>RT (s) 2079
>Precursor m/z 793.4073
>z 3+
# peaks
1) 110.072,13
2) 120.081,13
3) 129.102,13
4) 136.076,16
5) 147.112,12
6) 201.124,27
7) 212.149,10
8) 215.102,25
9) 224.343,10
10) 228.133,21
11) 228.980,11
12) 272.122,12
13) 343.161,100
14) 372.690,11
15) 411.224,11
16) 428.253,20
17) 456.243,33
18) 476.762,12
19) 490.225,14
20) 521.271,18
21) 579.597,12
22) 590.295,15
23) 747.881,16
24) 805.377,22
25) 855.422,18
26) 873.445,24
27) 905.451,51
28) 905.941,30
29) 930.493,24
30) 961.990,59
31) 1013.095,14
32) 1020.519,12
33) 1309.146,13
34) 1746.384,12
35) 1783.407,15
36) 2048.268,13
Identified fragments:
343.161	b4
961.990	y18^2
905.451	y17^2
456.243	b5
201.124	int TV
215.102	int VD
873.445	y17-CH4SO^2
805.377	y15^2
228.133	b3
521.271	y4
747.881	y14^2
590.295	b12^2
110.072	immonium H
129.102	y1-H2O
147.112	y1
272.122	int GVD
Sequence: AGVDIITVDSAHGHSQGVINM(ox)IK (good)
Modified residues: oxidation on M21
Molecular formula: C101H168N30O34S
Precursor mass error: -2.5 ppm
Share of listed intensity explained: 61%
Bond coverage: 9 of 22
Measured neutral mass: 2377.200 Da
Residues the ladder does not order: A1-V3, T7-V8, S10-H12, G13-I19, N20-I22

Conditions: The protein sample was treated with trypsin for digestion. For these measurements the instrument was Q Exactive HF and fragmentation was done by HCD.